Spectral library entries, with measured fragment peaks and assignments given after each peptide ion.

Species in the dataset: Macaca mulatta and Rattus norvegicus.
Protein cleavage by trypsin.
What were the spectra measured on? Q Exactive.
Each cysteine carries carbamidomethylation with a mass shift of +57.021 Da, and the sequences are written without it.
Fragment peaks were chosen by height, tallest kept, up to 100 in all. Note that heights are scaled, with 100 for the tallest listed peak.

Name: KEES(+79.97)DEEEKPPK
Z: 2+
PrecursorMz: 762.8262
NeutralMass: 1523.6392
mzs: [112.0508, 129.1022, 136.0619, 147.1127, 152.0563, 160.0598, 175.1185, 195.1130, 200.1143, 204.0868, 213.1227, 218.1503, 226.1544, 240.1331, 244.1650, 258.1451, 261.1263, 273.1251, 288.1179, 312.0488, 318.1475, 323.2079, 330.0587, 335.1265, 341.2178, 348.0697, 368.1044, 369.1775, 387.1884, 416.2254, 428.0349, 469.3112, 496.2609, 515.3315, 569.3379, 571.2322, 640.7851, 645.7959, 664.3218, 671.3433, 683.3632, 697.3506, 704.3298, 704.8288, 705.3279, 713.3001, 713.8363, 723.3419, 745.3292, 753.8224, 856.4374, 894.4489, 958.3599, 1023.4564, 1040.5000, 1056.3319, 1086.4528, 1169.5200, 1183.4916, 1184.4226, 1298.5663]
intensities: [10, 52, 27, 10, 4, 2, 9, 3, 3, 4, 9, 3, 9, 18, 26, 4, 74, 8, 3, 10, 3, 13, 3, 13, 100, 26, 2, 3, 5, 3, 9, 9, 3, 16, 8, 4, 4, 4, 8, 8, 3, 4, 3, 12, 14, 17, 74, 4, 7, 3, 8, 3, 13, 3, 3, 4, 26, 4, 4, 8, 9]
annotation: [null, "y1-H2O", null, "y1", null, null, null, "internal-PP", null, null, null, null, "y2-H2O", "b2-H2O", "y2", "b2", null, null, null, null, null, "y3-H2O", null, null, "y3", null, null, "b3-H2O", "b3", null, null, "y4", null, null, null, "b5-H3PO4", "b11-H3PO4++", null, null, null, null, null, null, null, null, null, "precursor-H3PO4++", null, null, "precursor-H2O++", "y7", null, "b8-H3PO4", null, "y9-H3PO4", "b8", "b9-H3PO4", "y10-H3PO4", null, "b9", "y11-H3PO4"]
ID confidence: 0.99

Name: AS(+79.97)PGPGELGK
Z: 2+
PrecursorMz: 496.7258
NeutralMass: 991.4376
mzs: [70.0296, 70.0657, 72.0814, 84.0448, 84.0812, 86.0970, 102.0551, 129.1023, 130.0861, 136.0617, 141.0656, 147.1127, 155.0810, 155.1182, 157.0970, 167.0815, 175.1185, 185.0914, 186.1234, 187.1080, 195.0757, 197.0377, 197.1285, 204.1336, 210.1242, 212.1497, 215.1384, 220.1072, 224.1029, 226.1189, 226.1556, 239.0423, 244.1653, 252.0978, 266.1499, 295.1404, 300.6707, 317.2182, 377.7059, 399.7163, 417.2122, 418.1314, 426.2150, 428.0394, 447.7362, 454.2275, 459.2530, 470.2694, 503.2836, 536.2133, 578.2559, 600.3352, 635.2739, 657.3549, 670.3947, 754.4166, 755.4068, 851.4231]
intensities: [4, 80, 17, 6, 52, 26, 13, 98, 20, 59, 32, 38, 5, 4, 5, 85, 7, 5, 6, 5, 35, 5, 6, 15, 7, 8, 6, 4, 36, 7, 7, 17, 18, 13, 4, 5, 14, 22, 16, 4, 26, 6, 32, 12, 87, 4, 4, 5, 5, 6, 6, 59, 6, 100, 5, 24, 13, 28]
annotation: [null, "P immonium", null, "E-H2O immonium", "K-NH3 immonium", "L/I immonium", "E immonium", "y1-H2O", "y1-NH3", null, "b2-H3PO4", "y1", "internal-PG", null, null, null, null, null, "y2-H2O", "y2-NH3", null, null, null, "y2", null, null, null, null, null, null, null, "b2", null, null, null, "b4-H3PO4", "y6++", "y3", "y8++", null, null, null, null, null, "precursor-H3PO4++", "internal-PGELG", null, null, "y5", null, "b7-H3PO4", "y6", null, "y7", null, null, null, null]
ID confidence: 0.99

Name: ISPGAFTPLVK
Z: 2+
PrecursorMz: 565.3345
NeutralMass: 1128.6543
mzs: [84.0446, 84.0809, 86.0601, 86.0966, 88.0400, 98.0602, 101.0705, 102.0549, 104.0527, 105.0368, 110.0708, 120.0808, 129.1018, 130.0858, 136.0617, 136.0748, 137.0082, 147.1123, 155.0803, 157.0965, 173.1278, 195.1116, 199.1792, 201.1228, 213.0852, 226.1168, 242.1501, 245.0748, 246.1797, 268.1636, 278.1509, 297.6823, 301.1872, 310.2111, 310.6916, 343.2016, 373.1842, 394.2406, 394.7405, 432.2545, 456.3146, 465.2749, 513.8200, 545.3373, 556.3475, 557.3608, 660.3611, 666.3459, 684.3676, 704.4341, 764.3503, 775.4672, 832.4892, 929.5427]
intensities: [18, 46, 19, 100, 5, 9, 5, 24, 27, 7, 6, 8, 42, 15, 5, 8, 8, 35, 29, 4, 8, 5, 5, 23, 5, 20, 5, 6, 9, 5, 6, 7, 5, 5, 7, 6, 5, 6, 9, 5, 28, 52, 8, 7, 27, 17, 8, 6, 6, 16, 7, 18, 61, 19]
annotation: [null, "K-NH3 immonium", null, "L/I immonium", null, null, null, null, null, null, null, "F immonium", "y1-H2O", "y1-NH3", null, null, null, "y1", "internal-PG", null, "a2", null, null, "b2", null, "internal-PGA", null, null, "y2", null, null, null, null, "internal-PLV", null, null, "internal-PGAF", null, null, null, "y4", "y9++", null, null, null, "y5", null, null, null, "y6", null, "y7", "y8", "y9"]
ID confidence: 0.99

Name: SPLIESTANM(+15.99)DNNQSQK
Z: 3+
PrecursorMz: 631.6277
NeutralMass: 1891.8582
mzs: [136.0615, 147.1119, 148.0601, 157.0960, 166.0866, 171.0761, 175.1184, 181.0613, 183.1487, 185.0918, 189.0867, 199.0700, 199.1801, 201.1225, 211.1439, 215.1384, 227.1007, 227.1750, 229.1180, 240.1331, 243.1326, 244.0934, 245.0769, 258.1447, 260.1958, 274.1215, 274.1855, 280.1641, 289.1613, 298.1422, 298.1749, 306.6441, 312.0487, 322.1037, 324.2298, 345.1947, 362.2009, 373.1891, 387.2062, 395.1920, 411.2586, 458.2780, 462.2743, 466.2292, 473.2367, 475.2258, 486.2695, 500.2444, 540.3039, 573.2816, 587.2739, 598.9486, 604.3042, 612.2852, 614.3496, 622.8014, 627.3351, 684.3179, 710.3721, 718.3449, 733.3679, 739.4058, 740.4101, 816.3438, 825.4129, 833.3704, 844.3890, 876.3541, 916.3975, 1183.5585]
intensities: [59, 83, 19, 56, 11, 11, 37, 10, 16, 51, 15, 10, 13, 20, 12, 9, 10, 9, 16, 15, 11, 9, 13, 34, 41, 43, 12, 17, 17, 12, 100, 16, 18, 12, 10, 20, 59, 81, 28, 31, 36, 13, 19, 13, 13, 32, 29, 10, 14, 15, 12, 33, 34, 14, 15, 14, 12, 30, 13, 35, 14, 11, 35, 15, 18, 71, 11, 11, 14, 19]
annotation: [null, "y1", null, "a2", null, null, null, null, null, "b2", null, null, null, null, null, null, null, null, null, null, null, null, null, "y2-NH3", null, null, null, "b3-H2O", null, null, "b3", null, null, null, "internal-PLI", null, "y3", null, null, null, "b4", null, null, null, "y4-NH3", null, null, null, "b5", null, "y5-NH3", null, "y5", null, null, null, "b6", null, "b7-H2O", "y6", null, null, null, "y7-NH3", null, "y7", null, null, null, null]
ID confidence: 0.99

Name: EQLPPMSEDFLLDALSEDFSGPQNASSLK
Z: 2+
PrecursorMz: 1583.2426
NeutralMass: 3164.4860
mzs: [240.0973, 258.1070, 260.1965, 326.1526, 347.2275, 353.1812, 367.1973, 371.1895, 395.1740, 413.1833, 434.2596, 436.4004, 450.2334, 505.2955, 512.2288, 524.2197, 542.2267, 602.3250, 619.3400, 639.2448, 657.2523, 765.3523, 776.3270, 783.3642, 786.3082, 800.3305, 804.3154, 805.3289, 844.4470, 889.4059, 901.4727, 917.4047, 922.2917, 988.5038, 1012.4687, 1030.4813, 1046.4448, 1135.5623, 1145.5214, 1147.5327, 1152.2830, 1174.5106, 1185.1824, 1198.5385, 1216.5509, 1248.5227, 1250.6031, 1259.5875, 1273.5671, 1287.5795, 1288.6002, 1309.0422, 1329.6340, 1331.0490, 1341.9249, 1375.7682, 1379.6450, 1381.9613, 1389.1654, 1389.6294, 1390.1545, 1392.8795, 1398.1559, 1400.3495, 1461.2435, 1466.6765, 1470.1263, 1476.3223, 1523.7618, 1547.5601, 1568.2668, 1579.7468, 1611.4510, 1650.7993, 1652.8179, 1660.7491, 1765.8079, 1878.9054, 1879.8857, 1880.9252, 1991.9531, 1993.0074, 1993.9810, 2139.0503, 2255.0903, 2470.1047, 2471.1890, 2472.1008, 2698.3005, 2699.2432, 2700.1702, 2796.2949]
intensities: [32, 39, 5, 32, 20, 7, 7, 7, 8, 16, 27, 5, 5, 32, 5, 10, 36, 7, 34, 6, 82, 6, 20, 9, 7, 6, 30, 11, 45, 18, 74, 64, 6, 54, 9, 41, 6, 46, 67, 10, 7, 20, 9, 7, 21, 16, 40, 9, 8, 10, 9, 17, 27, 16, 8, 8, 39, 9, 9, 30, 29, 16, 100, 13, 9, 95, 8, 9, 9, 8, 8, 44, 8, 83, 9, 21, 60, 68, 41, 18, 18, 21, 10, 33, 17, 7, 8, 7, 7, 21, 9, 8]
annotation: ["b2-H2O", "b2", "y2", "internal-PPM", "y3", "b3-H2O", null, "b3", null, "internal-PPMS", "y4", null, "b4-H2O", "y5", null, null, "internal-PPMSE", "y6-NH3", "y6", null, "internal-PPMSED", "b7-H2O", null, "b7", null, null, null, null, "y8", null, "y9", null, null, "y10", null, null, null, "y11", null, null, null, "b10", null, null, null, null, "y12", "a11", null, "b11", null, null, null, null, null, null, "y13", null, "y26-H2O++", "y26-NH3++", null, null, "y26++", null, null, "y14", null, null, null, null, null, "y15", null, "y16", null, null, "y17", "y18", null, null, "y19", null, null, "y20", null, null, null, null, "y25", null, null, null]
ID confidence: 0.99